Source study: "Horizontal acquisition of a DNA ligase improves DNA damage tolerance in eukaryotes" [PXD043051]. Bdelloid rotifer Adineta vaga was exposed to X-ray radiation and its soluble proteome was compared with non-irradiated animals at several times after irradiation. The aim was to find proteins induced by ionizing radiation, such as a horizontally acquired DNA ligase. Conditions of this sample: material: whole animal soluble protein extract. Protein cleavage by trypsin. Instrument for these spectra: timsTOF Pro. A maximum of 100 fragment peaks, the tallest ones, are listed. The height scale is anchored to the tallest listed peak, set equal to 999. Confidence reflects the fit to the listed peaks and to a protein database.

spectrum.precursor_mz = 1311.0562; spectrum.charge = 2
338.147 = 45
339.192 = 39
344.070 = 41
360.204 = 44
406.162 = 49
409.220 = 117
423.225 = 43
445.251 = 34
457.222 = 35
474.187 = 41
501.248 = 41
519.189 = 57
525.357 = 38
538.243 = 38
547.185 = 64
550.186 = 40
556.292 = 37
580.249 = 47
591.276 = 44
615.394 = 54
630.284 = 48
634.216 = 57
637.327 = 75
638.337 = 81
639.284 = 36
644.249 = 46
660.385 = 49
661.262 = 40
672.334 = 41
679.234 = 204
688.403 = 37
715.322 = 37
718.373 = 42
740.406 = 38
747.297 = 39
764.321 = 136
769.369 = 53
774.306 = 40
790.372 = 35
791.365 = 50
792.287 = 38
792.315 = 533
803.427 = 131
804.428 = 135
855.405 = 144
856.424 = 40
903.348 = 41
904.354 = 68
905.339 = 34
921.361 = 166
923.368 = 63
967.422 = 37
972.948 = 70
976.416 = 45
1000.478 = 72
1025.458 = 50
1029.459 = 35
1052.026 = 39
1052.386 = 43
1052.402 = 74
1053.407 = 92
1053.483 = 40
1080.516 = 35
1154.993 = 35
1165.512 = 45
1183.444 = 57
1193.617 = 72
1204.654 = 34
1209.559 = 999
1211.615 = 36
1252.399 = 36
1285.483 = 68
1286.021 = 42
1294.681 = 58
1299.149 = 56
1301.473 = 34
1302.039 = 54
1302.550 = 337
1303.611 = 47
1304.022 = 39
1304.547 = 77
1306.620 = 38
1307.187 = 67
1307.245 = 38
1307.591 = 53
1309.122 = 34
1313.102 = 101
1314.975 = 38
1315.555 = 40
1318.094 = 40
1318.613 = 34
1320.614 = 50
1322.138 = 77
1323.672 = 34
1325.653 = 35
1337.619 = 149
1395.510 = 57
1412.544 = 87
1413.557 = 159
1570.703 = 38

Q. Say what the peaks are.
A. y3 (409.220), int SWNI (501.248), b4-H2O (547.185), y5 (637.327), b5 (679.234), a6 (764.321), b6-H2O (774.306), b6 (792.315), y7 (855.405), b7-H2O (903.348), b7 (921.361), y8-NH3 (967.422), b8 (1052.402), b8 iso1 (1053.407), y19^2 (1165.512), b9 (1183.444), y10 (1209.559), precursor-H2O^2 (1302.039), precursor-NH3^2 (1302.550), y11 (1337.619), b11-NH3 (1395.510), b11 (1412.544)

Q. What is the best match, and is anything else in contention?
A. MC(cam)SWNIEMMTQPQESMDLAYR
Probability correct: 99%